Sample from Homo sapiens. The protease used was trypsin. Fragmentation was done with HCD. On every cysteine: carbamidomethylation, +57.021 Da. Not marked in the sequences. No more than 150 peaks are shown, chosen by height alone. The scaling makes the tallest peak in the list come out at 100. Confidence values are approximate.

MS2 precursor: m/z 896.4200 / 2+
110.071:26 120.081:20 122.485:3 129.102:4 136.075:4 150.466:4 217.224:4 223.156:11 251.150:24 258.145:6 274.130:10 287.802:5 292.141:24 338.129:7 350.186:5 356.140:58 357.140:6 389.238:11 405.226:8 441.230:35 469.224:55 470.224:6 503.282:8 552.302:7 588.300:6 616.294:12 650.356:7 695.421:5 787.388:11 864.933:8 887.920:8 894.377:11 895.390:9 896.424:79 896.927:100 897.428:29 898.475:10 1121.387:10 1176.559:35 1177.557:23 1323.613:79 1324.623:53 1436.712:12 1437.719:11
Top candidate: M[Oxidation]AHIFYDTFFNLEK
Confidence: 0.99
Intensity explained: 92%
Bonds covered: 8 of 13
Precursor neutral mass: 1790.825 Da
Peak assignments:
110.071: imm. H
120.081: imm. F
129.102: y1-H2O
136.075: imm. Y
223.156: int(HI-CO)
251.150: int(HI)
258.145: y2-H2O
292.141: b3-CH4SO
338.129: b3-H2O
356.140: b3
357.140: b3 13C
389.238: y3
405.226: b4-CH4SO
441.230: y7-NH3^2
469.224: b4
470.224: b4 13C
503.282: y4
588.300: a5
616.294: b5
650.356: y5
787.388: y12^2
887.920: precursor-NH3^2
894.377: b7
896.424: precursor^2
896.927: precursor^2 13C
897.428: precursor^2 13C2
898.475: y7
1176.559: y9
1177.557: y9 13C
1323.613: y10
1324.623: y10 13C
1436.712: y11
1437.719: y11 13C